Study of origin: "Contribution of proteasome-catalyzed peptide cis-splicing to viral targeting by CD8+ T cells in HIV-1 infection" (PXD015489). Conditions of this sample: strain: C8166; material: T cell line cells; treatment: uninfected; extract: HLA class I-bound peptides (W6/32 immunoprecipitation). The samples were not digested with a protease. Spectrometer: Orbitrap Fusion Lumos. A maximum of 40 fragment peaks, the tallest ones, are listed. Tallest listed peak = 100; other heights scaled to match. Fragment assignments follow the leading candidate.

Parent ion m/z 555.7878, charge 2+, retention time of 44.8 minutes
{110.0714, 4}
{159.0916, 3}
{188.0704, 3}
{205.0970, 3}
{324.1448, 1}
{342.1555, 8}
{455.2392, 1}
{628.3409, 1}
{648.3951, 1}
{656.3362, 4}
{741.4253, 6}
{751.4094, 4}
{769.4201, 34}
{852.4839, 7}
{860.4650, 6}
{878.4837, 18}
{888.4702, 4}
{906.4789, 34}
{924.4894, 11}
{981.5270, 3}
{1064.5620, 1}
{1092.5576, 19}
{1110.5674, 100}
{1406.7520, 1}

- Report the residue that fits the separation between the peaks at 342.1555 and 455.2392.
  The residue mass of leucine or isoleucine (L/I) is 113.0841, which matches the gap of 113.0837.

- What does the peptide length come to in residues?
  It contains 9 residues.

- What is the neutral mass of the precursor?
  1109.561 Da, found by subtracting 1.00728 from the m/z and multiplying the difference by 2.

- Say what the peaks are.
  immonium H 110.0714 | immonium W 159.0916 | y1 205.0970 | y2-H2O 324.1448 | y2 342.1555 | y3 455.2392 | a6 628.3409 | b6 656.3362 | a7 741.4253 | b7-H2O 751.4094 | b7 769.4201 | y7 852.4839 | a8 878.4837 | b8-H2O 888.4702 | b8 906.4789 | y8 981.5270 | precursor 1110.5674

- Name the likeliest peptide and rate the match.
  EEGRALLHW
Assignment confidence: 99%